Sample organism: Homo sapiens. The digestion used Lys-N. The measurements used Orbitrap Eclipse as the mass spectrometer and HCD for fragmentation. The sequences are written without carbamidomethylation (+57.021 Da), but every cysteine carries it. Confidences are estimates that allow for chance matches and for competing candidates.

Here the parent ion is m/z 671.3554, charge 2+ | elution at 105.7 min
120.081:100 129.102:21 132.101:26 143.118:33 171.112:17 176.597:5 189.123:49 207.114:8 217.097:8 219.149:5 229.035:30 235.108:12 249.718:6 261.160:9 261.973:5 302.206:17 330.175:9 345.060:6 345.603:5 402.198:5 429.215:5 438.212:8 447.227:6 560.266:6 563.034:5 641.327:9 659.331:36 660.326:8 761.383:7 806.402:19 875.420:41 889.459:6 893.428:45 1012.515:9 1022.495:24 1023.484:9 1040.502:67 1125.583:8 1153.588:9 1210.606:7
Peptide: KESNTVFSFLGL (prob. 99%)
Modified residues: none; Elemental formula: C62H96N14O19; Monoisotopic mass: 1340.6976 Da; Mass error: -1.0 ppm; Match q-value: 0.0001; Protein's organism: Homo sapiens; Measured neutral mass: 1340.696 Da; Order not shown by the fragments: K1-T5
Assignments:
m/z 120.081: Imm-F
m/z 1040.502: b9
m/z 189.123: y2
m/z 893.428: b8
m/z 875.420: b8-H2O
m/z 659.331: b6
m/z 132.101: y1
m/z 1022.495: b9-H2O
m/z 806.402: b7
m/z 171.112: y2-H2O
m/z 302.206: y3
m/z 235.108: internal-FS
m/z 261.160: internal-FL
m/z 1023.484: b9-NH3
m/z 1153.588: b10
m/z 641.327: b6-H2O
m/z 330.175: b6++
m/z 438.212: b8-H2O++
m/z 217.097: internal-FS-H2O
m/z 207.114: internal-FS-CO
m/z 1210.606: b11
m/z 447.227: b8++
m/z 560.266: b5
m/z 402.198: internal-SNTV